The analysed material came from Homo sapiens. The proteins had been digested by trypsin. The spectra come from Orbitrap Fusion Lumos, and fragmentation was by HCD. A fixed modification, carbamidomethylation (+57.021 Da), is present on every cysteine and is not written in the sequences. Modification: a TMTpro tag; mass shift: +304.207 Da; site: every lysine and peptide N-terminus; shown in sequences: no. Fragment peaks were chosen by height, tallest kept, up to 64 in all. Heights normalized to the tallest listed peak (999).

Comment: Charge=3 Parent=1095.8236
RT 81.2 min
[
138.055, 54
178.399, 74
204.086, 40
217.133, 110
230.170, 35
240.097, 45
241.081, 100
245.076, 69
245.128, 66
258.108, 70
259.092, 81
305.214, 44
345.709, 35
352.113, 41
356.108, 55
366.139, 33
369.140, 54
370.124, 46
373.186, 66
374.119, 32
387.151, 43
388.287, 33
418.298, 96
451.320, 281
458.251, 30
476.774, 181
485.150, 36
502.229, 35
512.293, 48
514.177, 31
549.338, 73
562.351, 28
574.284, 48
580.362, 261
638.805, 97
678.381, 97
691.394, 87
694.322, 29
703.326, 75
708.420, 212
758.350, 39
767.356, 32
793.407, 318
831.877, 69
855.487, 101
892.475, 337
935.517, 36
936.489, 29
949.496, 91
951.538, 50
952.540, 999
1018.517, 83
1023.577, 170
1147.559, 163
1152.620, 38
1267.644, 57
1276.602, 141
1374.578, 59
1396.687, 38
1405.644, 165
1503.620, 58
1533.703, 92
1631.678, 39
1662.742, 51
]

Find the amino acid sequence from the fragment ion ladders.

Neutral mass 3284.449 Da (precursor m/z 1095.8236, 3+).

The y-ion series, read from the C-terminus, with a start of 19.018 (water plus a proton):
y1 451.320: +432.302 = K(+304.21)
y2 580.362: +129.042 = E
y3 708.420: +128.058 = Q
y4 855.487: +147.067 = F
y5 952.540: +97.053 = P
y6 1023.577: +71.037 = A
y7 1152.620: +129.043 = E
y8 1267.644: +115.024 = D
y9 1396.687: +129.043 = E
MH+ exceeds the last y ion by 1888.77, corresponding to an unassigned stretch

Here is the b series, read from the N-terminus and starting from a proton (1.007):
b1 418.298: +417.291 = L/I with the terminal +304.21
b2 549.338: +131.040 = M
b3 678.381: +129.043 = E
b4 793.407: +115.026 = D
b5 892.475: +99.068 = V
b6 949.496: +57.021 = G
b ion 1374.578: +425.082 = an unassigned stretch
b ion 1503.620: +129.042 = E
b ion 1631.678: +128.058 = Q

From b 1631.678, y 1396.687 and the neutral mass: 258.10 = perhaps E + E

Reading, N- to C-terminus: LMEDVG[gap 425.082]EQ[gap 258.10]EDEAPFQEK (unresolved stretches are given as masses). Read L as L or I.

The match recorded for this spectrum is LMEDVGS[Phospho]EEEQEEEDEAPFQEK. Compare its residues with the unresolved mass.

S[Phospho]EE weighs 425.084, for the gap of 425.082.
EE weighs 258.085, for the gap of 258.10.
Whole peptide: calculated 3284.445 Da, measured 3284.449.

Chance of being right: 99%
Matched peaks:
internal-PF-CO 217.133
internal-EQ-H2O 240.097
internal-EE-H2O 241.081
internal-ED 245.076
internal-PF 245.128
internal-EQ 258.108
internal-EE 259.092
cleaved tag 305.214
y3-H2O++ 345.709
internal-EED-H2O 356.108
internal-EEQ-H2O 369.140
internal-PFQ 373.186
internal-EED 374.119
internal-EEQ 387.151
b1+ 418.298
y1+ 451.320
y5++ 476.774
internal-PFQE 502.229
y6++ 512.293
b2+ 549.338
y2-H2O+ 562.351
y2+ 580.362
b3+ 678.381
y3-NH3+ 691.394
y3+ 708.420
b4+ 793.407
y4+ 855.487
b5+ 892.475
y5-NH3+ 935.517
b6+ 949.496
y5+ 952.540
b7-H3PO4+ 1018.517
y6+ 1023.577
b8-H3PO4+ 1147.559
y7+ 1152.620
y8+ 1267.644
b9-H3PO4+ 1276.602
b9+ 1374.578
y9+ 1396.687
b10-H3PO4+ 1405.644
b10+ 1503.620
b11-H3PO4+ 1533.703
b11+ 1631.678
b12-H3PO4+ 1662.742